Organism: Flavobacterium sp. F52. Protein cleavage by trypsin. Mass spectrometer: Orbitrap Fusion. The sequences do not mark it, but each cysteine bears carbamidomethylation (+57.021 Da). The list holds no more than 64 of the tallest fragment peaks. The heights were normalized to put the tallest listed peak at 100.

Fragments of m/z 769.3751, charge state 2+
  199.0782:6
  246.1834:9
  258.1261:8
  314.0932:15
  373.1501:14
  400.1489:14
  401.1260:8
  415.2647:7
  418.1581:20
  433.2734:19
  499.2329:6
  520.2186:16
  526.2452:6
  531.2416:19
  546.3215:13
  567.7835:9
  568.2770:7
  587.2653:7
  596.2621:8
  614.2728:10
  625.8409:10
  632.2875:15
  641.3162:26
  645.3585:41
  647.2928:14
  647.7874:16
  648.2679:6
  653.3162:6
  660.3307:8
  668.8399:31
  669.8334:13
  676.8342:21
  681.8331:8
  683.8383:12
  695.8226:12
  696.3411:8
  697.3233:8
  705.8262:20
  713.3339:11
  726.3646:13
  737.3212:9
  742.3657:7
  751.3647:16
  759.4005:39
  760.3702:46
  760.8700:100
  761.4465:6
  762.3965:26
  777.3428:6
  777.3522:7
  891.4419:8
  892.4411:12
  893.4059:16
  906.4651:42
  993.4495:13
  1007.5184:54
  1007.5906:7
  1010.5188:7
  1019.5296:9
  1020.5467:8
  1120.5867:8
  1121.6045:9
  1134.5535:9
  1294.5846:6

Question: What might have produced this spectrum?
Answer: {"SNSELTFNPDGTKK": 0.99}

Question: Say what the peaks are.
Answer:
760.8700: prec-NH3++
1007.5184: y9
760.3702: prec-H2O++
906.4651: y8
645.3585: y6
759.4005: y7
668.8399: y12++
418.1581: b4
433.2734: y4
531.2416: b5
893.4059: b8
632.2875: b6
400.1489: b4-H2O
614.2728: b6-H2O
1120.5867: y10
660.3307: y12-NH3++
401.1260: b4-NH3
415.2647: y4-H2O
742.3657: y7-NH3
Likely co-fragmented peptide: WAFDKETDKGDVK (2+), giving y2 246.1834, b2 258.1261, b4 520.2186, y5 546.3215, y7 762.3965, b6 777.3522, y8 891.4419